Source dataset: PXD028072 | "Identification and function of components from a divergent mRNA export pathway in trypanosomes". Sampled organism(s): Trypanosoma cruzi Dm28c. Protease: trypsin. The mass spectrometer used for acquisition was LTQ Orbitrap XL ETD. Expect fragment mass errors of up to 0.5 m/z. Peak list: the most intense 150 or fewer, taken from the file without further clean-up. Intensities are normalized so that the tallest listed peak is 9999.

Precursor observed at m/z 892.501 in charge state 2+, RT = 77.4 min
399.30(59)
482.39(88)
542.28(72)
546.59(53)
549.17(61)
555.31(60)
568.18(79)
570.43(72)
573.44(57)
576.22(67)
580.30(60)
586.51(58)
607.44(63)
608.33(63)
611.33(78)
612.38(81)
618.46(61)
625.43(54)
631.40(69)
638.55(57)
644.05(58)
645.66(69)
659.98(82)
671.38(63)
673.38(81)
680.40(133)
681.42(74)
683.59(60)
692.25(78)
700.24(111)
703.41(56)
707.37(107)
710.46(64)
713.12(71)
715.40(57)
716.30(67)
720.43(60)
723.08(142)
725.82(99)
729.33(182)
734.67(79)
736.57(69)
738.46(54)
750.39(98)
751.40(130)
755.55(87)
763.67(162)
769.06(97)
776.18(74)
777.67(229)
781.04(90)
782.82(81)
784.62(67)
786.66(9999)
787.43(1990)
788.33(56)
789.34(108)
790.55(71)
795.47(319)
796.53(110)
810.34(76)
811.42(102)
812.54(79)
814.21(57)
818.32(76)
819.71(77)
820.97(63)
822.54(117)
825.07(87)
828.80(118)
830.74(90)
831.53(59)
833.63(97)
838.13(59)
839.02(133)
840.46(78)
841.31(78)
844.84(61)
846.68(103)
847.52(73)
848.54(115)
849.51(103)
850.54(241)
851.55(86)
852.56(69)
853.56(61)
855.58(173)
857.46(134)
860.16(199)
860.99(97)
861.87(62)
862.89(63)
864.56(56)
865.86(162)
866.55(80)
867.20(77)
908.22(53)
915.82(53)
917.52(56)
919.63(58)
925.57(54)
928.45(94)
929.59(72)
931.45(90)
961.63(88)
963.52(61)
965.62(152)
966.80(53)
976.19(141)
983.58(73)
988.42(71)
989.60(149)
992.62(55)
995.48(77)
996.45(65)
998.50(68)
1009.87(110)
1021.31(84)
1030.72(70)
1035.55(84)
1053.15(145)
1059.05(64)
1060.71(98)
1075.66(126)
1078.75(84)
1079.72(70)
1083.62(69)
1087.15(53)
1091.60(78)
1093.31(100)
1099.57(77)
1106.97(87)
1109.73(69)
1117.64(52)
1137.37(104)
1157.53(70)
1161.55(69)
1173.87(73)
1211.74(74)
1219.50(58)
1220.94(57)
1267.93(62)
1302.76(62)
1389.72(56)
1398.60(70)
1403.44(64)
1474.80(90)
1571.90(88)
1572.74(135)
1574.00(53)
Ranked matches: no peptide assigned